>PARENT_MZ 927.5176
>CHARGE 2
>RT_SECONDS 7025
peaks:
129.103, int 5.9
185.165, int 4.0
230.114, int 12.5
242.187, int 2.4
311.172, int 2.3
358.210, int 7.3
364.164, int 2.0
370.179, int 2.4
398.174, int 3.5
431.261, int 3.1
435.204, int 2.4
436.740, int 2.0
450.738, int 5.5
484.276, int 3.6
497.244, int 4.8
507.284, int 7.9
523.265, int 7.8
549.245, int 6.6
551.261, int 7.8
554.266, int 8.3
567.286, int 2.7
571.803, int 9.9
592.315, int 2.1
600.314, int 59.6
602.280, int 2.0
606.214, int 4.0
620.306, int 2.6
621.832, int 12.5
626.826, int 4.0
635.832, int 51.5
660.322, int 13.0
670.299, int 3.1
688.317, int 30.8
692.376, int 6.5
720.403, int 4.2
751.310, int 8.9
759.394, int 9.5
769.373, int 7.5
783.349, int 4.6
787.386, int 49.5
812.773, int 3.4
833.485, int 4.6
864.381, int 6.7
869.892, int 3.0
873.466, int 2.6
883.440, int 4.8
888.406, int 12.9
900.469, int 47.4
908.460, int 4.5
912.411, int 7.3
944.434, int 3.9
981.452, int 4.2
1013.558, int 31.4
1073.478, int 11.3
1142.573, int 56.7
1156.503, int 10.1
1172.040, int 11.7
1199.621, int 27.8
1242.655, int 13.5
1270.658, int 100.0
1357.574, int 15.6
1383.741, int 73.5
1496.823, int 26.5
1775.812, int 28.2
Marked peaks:
230.11: y2
242.19: LK internal
358.21: y3
450.74: b8^2
507.28: b9^2
523.27: a5
551.26: b5
571.80: b10^2
600.31: b11^2
626.83: b12-H2O^2
635.83: b12^2
660.32: a6
688.32: b6
692.38: b13^2
759.39: a7
769.37: b7-H2O
787.39: b7
883.44: b8-NH3
900.47: b8
1013.56: b9
1199.62: b11
1242.66: a12
1270.66: b12
1383.74: b13
1496.82: b14
Ranking:
* ALNDHHVLLEGALLKPN, probability 0.99
Modified residues: none
Formula: C83H136N24O24
Calculated monoisotopic mass: 1853.0159 Da
Explained intensity: 68%
Bond coverage: 11 of 16
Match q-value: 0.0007
Precursor neutral mass: 1853.021 Da
Specificity: one end was not made by the enzyme
Order not fixed by the main ion series: A1-H5, P16-N17

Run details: The study's record names Homo sapiens and Toxoplasma gondii RH. The sample: strain: RH AP2XII-1 mAID / AP2XI-2 mAID; material: infected human foreskin fibroblast cells; genotype: AP2XII-1 and AP2XI-2 conditional double knockdown (auxin-inducible degron); treatment: indole-3-acetic acid (AP2 depletion); time: 48 h; medium: DMEM with 10% fetal bovine serum. The sample was digested using trypsin. The mass spectrometer was Q Exactive HF.